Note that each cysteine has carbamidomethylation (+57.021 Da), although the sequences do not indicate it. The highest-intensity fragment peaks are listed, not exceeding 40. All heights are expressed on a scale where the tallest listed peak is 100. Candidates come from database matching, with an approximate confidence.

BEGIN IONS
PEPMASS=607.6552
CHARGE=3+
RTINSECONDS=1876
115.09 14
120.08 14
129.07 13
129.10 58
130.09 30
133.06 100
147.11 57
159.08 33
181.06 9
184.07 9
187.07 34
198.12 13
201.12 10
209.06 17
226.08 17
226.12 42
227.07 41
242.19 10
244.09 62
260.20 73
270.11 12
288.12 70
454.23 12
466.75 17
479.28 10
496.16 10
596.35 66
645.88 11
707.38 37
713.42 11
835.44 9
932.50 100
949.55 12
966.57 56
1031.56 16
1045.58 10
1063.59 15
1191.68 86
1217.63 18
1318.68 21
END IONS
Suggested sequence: DQTGEVPQPRPQLDLK (90%)
PTMs: none | Error: +0.5 ppm | Share of listed intensity explained: 68% | Bond coverage: 7 of 15 | Neutral mass: 1819.944 Da
Explained peaks: y1 147.11; y2 260.20; y6 713.42; y8 966.57; y10 1191.68; y10++ 596.35; y11++ 645.88; b2 244.09; y1-H2O 129.10; y1-NH3 130.09; y2-H2O 242.19; y8-NH3 949.55; b2-H2O 226.08; b2-NH3 227.07; int TG 159.08; int GE 187.07; int PQ-CO 198.12; int PQ 226.12; int TGE-H2O 270.11; int TGE 288.12; int EVPQ 454.23; int PQPR 479.28; int PRPQLD 707.38

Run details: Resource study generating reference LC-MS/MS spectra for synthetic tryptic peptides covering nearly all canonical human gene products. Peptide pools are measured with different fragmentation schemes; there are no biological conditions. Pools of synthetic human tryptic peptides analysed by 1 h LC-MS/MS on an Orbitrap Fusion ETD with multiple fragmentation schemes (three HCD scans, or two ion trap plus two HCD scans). Fragmentation was carried out by HCD. The sample consists of synthetic peptides.